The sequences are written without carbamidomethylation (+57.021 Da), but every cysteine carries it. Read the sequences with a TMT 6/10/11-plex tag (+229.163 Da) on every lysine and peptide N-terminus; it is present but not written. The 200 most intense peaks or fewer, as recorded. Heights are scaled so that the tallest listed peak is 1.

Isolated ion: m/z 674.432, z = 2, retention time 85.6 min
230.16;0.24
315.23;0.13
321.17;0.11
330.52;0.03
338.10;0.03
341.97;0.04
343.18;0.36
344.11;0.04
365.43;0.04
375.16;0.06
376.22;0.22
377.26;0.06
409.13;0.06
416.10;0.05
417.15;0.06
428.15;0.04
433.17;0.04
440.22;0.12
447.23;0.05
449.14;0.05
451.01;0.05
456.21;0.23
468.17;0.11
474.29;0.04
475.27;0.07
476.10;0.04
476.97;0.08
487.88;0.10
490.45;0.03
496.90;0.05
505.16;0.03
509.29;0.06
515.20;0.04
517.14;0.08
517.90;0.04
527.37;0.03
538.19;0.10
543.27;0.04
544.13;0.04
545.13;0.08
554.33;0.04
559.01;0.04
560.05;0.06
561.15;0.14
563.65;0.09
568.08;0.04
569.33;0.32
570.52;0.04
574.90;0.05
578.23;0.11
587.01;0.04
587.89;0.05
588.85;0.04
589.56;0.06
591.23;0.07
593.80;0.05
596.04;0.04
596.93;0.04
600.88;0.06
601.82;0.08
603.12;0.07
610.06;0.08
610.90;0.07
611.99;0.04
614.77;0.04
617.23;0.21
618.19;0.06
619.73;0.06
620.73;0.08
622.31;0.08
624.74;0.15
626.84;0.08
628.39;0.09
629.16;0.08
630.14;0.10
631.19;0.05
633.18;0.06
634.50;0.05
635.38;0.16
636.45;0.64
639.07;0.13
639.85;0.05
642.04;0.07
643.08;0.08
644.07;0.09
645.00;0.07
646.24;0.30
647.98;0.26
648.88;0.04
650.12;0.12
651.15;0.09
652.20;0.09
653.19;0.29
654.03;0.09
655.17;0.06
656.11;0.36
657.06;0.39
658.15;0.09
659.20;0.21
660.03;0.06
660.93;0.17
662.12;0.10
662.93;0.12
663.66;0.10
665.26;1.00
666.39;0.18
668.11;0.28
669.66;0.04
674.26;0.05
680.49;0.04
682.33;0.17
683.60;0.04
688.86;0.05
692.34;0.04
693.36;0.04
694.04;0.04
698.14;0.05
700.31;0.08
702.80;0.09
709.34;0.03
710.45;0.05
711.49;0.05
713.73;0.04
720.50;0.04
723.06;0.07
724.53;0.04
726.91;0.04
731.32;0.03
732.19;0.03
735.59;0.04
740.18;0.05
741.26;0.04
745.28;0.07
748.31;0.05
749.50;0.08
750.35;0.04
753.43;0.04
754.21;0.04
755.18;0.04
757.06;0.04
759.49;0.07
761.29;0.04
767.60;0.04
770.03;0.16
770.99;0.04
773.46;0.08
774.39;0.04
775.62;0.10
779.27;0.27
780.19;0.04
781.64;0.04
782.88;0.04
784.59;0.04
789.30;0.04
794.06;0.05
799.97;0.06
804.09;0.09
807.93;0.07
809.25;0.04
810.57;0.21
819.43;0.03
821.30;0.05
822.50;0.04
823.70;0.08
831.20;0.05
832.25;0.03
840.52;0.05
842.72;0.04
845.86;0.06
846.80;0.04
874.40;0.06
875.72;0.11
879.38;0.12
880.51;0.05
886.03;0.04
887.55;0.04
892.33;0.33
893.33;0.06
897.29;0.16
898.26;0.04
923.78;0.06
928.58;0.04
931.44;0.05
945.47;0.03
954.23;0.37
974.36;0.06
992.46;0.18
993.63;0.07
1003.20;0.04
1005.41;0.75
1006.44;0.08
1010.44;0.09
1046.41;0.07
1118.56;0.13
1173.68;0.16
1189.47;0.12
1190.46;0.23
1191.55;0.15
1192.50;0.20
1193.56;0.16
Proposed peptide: IILLQSIYR [99%]
Formula: C61[13C]4H111N14[15N]O15
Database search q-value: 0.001
Source protein: Unconventional myosin-IXa (Myo9a, Q8C170)
Residues: 1143-1151
Neutral mass: 1346.849 Da
Explained peaks: 338.10 [y2 +YR], 538.19 [y4 +SI], 779.27 [y6 +LQ], 892.33 [y7 +L], 1005.41 [y8 +I], 343.18 [b1 +I], 456.21 [b2 +I], 569.33 [b3 +L], 682.33 [b4 +L], 810.57 [b5 +Q], 897.29 [b6 +S], 1010.44 [b7 +I], 1173.68 [b8 +Y], 879.38 [b6-H2O], 992.46 [b7-H2O], 315.23 [a1], 665.26 [precursor-H2O++], 570.52 [b3 isotope], 780.19 [y6 isotope], 893.33 [y7 isotope], 898.26 [b6 isotope], 1006.44 [y8 isotope]

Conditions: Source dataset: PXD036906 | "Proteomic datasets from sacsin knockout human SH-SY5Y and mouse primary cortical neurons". Taxon: Mus musculus. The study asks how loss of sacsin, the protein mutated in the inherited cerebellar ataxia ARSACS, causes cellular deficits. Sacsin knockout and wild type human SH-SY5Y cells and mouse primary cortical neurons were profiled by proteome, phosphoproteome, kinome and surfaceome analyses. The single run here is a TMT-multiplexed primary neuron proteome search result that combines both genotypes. The digestion used trypsin. Fragmented by CID. Fragments were measured at unit resolution, so match them within 0.5 m/z.